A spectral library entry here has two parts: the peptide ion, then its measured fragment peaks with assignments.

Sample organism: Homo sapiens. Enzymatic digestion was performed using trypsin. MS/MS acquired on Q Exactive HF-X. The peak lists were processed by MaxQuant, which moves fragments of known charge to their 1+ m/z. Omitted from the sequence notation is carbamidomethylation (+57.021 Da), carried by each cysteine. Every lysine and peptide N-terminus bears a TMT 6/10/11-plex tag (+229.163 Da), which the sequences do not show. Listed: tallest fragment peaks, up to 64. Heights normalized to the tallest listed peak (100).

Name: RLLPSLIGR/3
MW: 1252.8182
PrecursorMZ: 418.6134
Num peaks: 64
110.071 3
112.087 3 imm(R-NH3)
115.087 2
116.071 3
120.081 4
157.097 3 internal PS-CO
158.092 7 y1-NH3
167.081 2 internal PS-H2O
169.133 2
172.108 2
175.119 14 y1
185.092 4 internal PS
193.639 20 b1²⁺
199.180 2
201.123 2 internal SL
206.660 6
213.779 2
215.114 6 y2-NH3
230.170 6 tag ion
232.140 7 y2
236.184 14
248.181 2
249.689 7
280.166 3 internal LPS-H2O
298.176 5 internal LPS
328.198 4 y3-NH3
344.249 3
345.224 15 y3
369.245 17
376.275 5
386.271 4 b1
414.291 3
454.333 9
457.334 2
458.308 12 y4
482.329 28 b2-NH3
485.329 13
499.355 9 b2
545.340 27 y5
567.419 2
584.445 17 a3
595.413 16 b3-NH3
612.439 6 b3
624.383 3 y6-H2O
625.364 2 y6-NH3
642.393 43 y6
681.494 3 a4
709.491 4 b4
755.478 4 y7
766.518 2
768.529 9 a5
778.513 5 b5-H2O
779.499 3 b5-NH3
796.524 22 b5
868.562 4 y8
881.613 22 a6
891.599 2 b6-H2O
909.608 18 b6
1022.692 3 b7
1096.701 21
1125.701 2
1155.725 3
1235.813 3
1253.825 100 precursor
P(correct): 99%

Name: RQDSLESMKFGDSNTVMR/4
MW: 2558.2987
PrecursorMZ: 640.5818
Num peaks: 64
104.053 3 imm(M)
110.071 3
112.050 13
115.087 3
120.081 6 imm(F)
136.062 3
136.076 2
152.057 5
175.119 15 y1
213.087 3
213.344 10
230.170 20 tag ion
289.133 2 y2-NH3
358.698 6 b4²⁺
376.276 7
398.166 4
473.293 2
475.344 3
479.813 4
557.373 10
572.361 8
608.843 3
612.329 4 b3-NH3
629.357 51 b3
655.398 3
658.407 3
692.368 3 y10²⁺
699.362 3 b4-NH3
707.350 14 y6
719.398 11
761.968 3
801.478 3
801.904 5
879.399 7 y8
958.516 8 b6
959.618 7
1026.466 7 y9
1045.550 5 b7
1133.635 2
1186.728 7
1279.986 3
1280.385 3
1444.829 4
1533.848 7 b9
1680.914 3 b10
1712.826 2 y13-H2O
1730.842 6 y13
1764.053 9
1784.161 4
1843.925 2 y14
1852.962 15 b12
1919.172 30
1930.954 17 y15
1939.998 4 b13
2054.034 8 b14
2111.074 3
2126.085 4
2136.074 4
2385.162 5
2401.183 28
2404.183 16
2541.294 7
2559.311 100 precursor
3040.845 6
P(correct): 99%